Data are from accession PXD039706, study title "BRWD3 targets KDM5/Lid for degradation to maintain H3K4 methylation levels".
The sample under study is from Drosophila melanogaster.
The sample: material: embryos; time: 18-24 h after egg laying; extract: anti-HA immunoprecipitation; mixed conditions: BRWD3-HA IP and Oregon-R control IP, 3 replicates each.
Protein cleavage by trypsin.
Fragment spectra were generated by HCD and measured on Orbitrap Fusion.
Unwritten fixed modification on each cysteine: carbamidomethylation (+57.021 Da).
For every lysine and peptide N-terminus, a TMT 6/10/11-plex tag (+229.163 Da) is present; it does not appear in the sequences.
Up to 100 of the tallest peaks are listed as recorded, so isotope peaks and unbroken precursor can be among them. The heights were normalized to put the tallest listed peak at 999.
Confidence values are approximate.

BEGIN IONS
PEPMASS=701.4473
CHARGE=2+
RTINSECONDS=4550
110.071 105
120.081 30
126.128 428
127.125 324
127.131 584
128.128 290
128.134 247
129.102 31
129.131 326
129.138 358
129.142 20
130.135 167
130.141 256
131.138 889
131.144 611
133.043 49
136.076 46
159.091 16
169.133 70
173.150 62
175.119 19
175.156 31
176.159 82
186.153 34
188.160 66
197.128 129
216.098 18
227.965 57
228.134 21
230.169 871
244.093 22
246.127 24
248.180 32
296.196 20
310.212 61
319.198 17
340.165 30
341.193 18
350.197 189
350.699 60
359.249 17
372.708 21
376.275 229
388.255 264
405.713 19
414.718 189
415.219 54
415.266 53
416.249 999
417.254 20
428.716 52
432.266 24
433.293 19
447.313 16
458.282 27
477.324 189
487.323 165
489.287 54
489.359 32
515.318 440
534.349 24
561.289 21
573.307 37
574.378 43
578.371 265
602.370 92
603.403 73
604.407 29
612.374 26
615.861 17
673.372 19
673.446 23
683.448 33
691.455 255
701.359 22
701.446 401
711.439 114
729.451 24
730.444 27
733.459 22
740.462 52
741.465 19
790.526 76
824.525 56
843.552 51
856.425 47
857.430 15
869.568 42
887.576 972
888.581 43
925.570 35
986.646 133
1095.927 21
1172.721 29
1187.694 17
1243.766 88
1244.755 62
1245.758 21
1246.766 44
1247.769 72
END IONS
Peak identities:
tag reporter 126.13
tag reporter 127.13
tag reporter 127.13
tag reporter 128.13
tag reporter 128.13
tag reporter 129.13
tag reporter 129.14
tag reporter 129.14
tag reporter 130.14
tag reporter 130.14
tag reporter 131.14
tag reporter 131.14
immonium W 159.09
internal-VP-CO 169.13
internal-VP 197.13
tag ion 230.17
internal-VPV 296.20
internal-PVL 310.21
y1-NH3 359.25
y1 376.28
a1 388.26
b1 416.25
b1 isotope 417.25
y2 477.32
a2 487.32
b2 515.32
y3 578.37
b3 612.37
y4-H2O 673.45
a4 683.45
y4 691.46
precursor++ 701.45
b4 711.44
y5 790.53
b5 824.53
y6-H2O 869.57
y6 887.58
y6 isotope 888.58
b6 925.57
y7 986.65
Top candidate: WVPVLTTK, 0.99
Mods: only the fixed ones | Elemental formula: C62[13C]8H114N12[15N]2O15 | Calculated monoisotopic mass: 1400.8797 Da | Share of listed intensity explained: 80% | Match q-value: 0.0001 | Protein match: Bent, isoform F (bt, D1YSG0) | Location: 3936-3943 | Measured neutral mass: 1400.880 Da | Order not fixed by the main ion series: none